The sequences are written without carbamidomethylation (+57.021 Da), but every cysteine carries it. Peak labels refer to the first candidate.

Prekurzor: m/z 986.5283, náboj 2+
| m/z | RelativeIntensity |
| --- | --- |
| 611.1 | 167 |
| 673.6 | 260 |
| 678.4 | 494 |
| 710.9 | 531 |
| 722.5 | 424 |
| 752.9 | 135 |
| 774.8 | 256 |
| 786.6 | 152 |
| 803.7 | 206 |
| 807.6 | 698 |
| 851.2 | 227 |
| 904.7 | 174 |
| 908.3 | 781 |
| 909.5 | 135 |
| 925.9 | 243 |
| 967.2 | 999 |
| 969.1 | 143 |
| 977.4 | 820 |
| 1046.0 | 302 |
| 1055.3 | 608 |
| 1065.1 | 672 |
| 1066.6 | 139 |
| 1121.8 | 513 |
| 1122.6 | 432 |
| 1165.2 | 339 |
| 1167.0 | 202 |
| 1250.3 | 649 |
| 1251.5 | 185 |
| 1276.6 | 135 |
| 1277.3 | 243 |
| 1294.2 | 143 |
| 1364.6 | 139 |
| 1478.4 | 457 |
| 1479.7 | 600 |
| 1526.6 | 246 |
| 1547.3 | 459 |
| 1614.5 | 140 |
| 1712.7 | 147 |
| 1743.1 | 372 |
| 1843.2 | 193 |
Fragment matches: 678.4 -> y(6)+ | 908.3 -> y(8)+ | 1250.3 -> y(11)+ | 1526.6 -> y(13)+ | 851.2 -> b(7)+ | 1165.2 -> b(10)+ | 1294.2 -> b(11)+ | 1478.4 -> b(13)+ | 1712.7 -> b(15)+ | 1277.3 -> b(11)-NH3+ | 807.6 -> y(14)++ or y(7)+ | 977.4 -> parent-H2O++ | 1251.5 -> y(11)+ iso1
Best hit: KTESYLENVTEALSFLK
Confidence in the match: 0.99
Could also be: -
Molecular formula: C89H142N20O30; Explained intensity: 38%; Bond coverage: 8 of 16; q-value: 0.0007; Source protein: V/A-type H+-transporting ATPase subunit I (C8U37_101249, A0A2T5IRF8); Position in protein: 60-76; Species: Trichococcus patagoniensis; Precursor neutral mass: 1971.042 Da; Order not shown by the fragments: K1-S4, Y5-L6, N8-V9, A12-L13, S14-F15, L16-K17

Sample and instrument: Taxon: Trichococcus patagoniensis. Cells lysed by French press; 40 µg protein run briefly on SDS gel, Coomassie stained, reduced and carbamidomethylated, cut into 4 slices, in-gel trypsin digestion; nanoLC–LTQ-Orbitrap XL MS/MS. Recorded for this sample: strain: DSM 18806T; material: cells; treatment: growth at 0 °C; extract: French press lysate, in-gel tryptic digest; fraction: gel slice b. Proteolysis was carried out with trypsin. Fragmentation mode: CID. The fragment scans are low resolution (about ±0.5 m/z).